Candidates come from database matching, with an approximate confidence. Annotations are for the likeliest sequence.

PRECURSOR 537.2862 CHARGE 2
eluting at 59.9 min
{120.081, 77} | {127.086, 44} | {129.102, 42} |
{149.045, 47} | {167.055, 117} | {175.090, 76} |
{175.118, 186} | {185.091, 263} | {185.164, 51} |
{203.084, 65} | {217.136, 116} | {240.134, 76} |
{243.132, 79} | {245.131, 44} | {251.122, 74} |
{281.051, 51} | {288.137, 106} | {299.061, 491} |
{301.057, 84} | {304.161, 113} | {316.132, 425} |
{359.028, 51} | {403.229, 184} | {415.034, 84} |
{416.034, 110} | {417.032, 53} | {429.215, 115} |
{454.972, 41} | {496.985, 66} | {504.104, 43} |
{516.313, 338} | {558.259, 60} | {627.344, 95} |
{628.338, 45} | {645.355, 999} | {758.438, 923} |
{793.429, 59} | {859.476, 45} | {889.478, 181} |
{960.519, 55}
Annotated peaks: 175.12 = y1 +R, 304.16 = y2 +E, 403.23 = y3 +V, 516.31 = y4 +L, 645.36 = y5 +E, 758.44 = y6 +I, 889.48 = y7 +M, 960.52 = y8 +A, 185.09 = b2 +(ac)-AA, 316.13 = b3 +M, 429.22 = b4 +I, 558.26 = b5 +E, 627.34 = y5-H2O, 288.14 = a3, 175.09 = internal AM-CO, 203.08 = internal AM, 217.14 = internal MI-CO, 243.13 = internal IE, 245.13 = internal MI
Interpretation: (ac)-AAMIELVER (0.99)
PTMs: acetylation on the N-terminus; Calculated monoisotopic mass: 1072.5587 Da; Species: Homo sapiens; Measured neutral mass: 1072.558 Da; Order not shown by the fragments: none

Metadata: Sample source (organism): Homo sapiens. Cleaved with trypsin. Fragmentation by HCD.